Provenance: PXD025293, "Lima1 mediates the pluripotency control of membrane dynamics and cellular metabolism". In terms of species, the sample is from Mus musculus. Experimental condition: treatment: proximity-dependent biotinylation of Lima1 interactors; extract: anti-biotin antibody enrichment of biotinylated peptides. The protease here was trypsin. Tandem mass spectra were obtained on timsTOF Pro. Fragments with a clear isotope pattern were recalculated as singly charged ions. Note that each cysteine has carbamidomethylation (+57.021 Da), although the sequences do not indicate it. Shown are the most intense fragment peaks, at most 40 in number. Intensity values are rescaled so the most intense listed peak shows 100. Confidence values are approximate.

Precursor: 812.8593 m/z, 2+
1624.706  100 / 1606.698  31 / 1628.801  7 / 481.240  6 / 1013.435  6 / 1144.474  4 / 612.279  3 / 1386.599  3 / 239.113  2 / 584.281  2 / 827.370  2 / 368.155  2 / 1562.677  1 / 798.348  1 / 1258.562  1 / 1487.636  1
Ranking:
#1 HTELMGEYYYYR [99%]
Chemical formula: C75H101N17O22S | Calculated mass: 1623.7028 Da | Explained intensity: 76% | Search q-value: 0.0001 | Protein: L-threonine 3-dehydrogenase, mitochondrial (Tdh, Q8K3F7) | Position in protein: 201-212 | Protein's organism: Mus musculus | Measured neutral mass: 1623.704 Da | Termini: one end was not made by the enzyme | Order not fixed by the main ion series: G6-E7, Y8-R12
Assignments:
y5 827.37
y7 +GE 1013.44
y8 +M 1144.47
y10 +EL 1386.60
y11 +T 1487.64
b2 +HT 239.11
b3 +E 368.16
b4 +L 481.24
b5 +M 612.28
b7 +GE 798.35
a5 584.28
precursor 1624.71